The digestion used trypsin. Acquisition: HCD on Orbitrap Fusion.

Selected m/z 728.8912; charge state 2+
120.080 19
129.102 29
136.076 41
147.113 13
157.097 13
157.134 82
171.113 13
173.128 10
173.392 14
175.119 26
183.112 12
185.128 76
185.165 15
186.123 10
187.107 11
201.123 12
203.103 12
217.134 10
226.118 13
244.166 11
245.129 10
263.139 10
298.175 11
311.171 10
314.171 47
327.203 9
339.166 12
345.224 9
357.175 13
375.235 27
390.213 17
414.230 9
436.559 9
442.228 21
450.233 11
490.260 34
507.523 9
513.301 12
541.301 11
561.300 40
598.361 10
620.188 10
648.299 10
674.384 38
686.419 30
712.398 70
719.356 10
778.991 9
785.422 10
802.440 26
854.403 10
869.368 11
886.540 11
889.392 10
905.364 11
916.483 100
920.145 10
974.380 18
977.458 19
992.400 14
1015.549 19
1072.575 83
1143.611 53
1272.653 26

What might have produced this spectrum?
ALEAGVNQLADTVR 0.99

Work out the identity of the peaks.
916.483: y8
1072.575: y10
157.134: a2
185.128: b2
1143.611: y11
314.171: b3
561.300: y5
674.384: y6
490.260: y4
129.102: int. GV-CO
375.235: y3
175.119: y1
802.440: y7
1272.653: y12
442.228: b5
1015.549: y9
357.175: int. EAGV
157.097: int. GV
201.123: int. TV
513.301: a6
183.112: int. TV-H2O
450.233: y8-NH3^2+
541.301: b6
785.422: y7-NH3
173.128: int. TV-CO

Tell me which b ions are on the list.
b2, b3, b5 and b6.

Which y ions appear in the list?
y1, y3, y4, y5, y6, y7, y8, y9, y10, y11 and y12.

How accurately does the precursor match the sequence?
m/z (calc) = 728.8914; error = -0.2 ppm.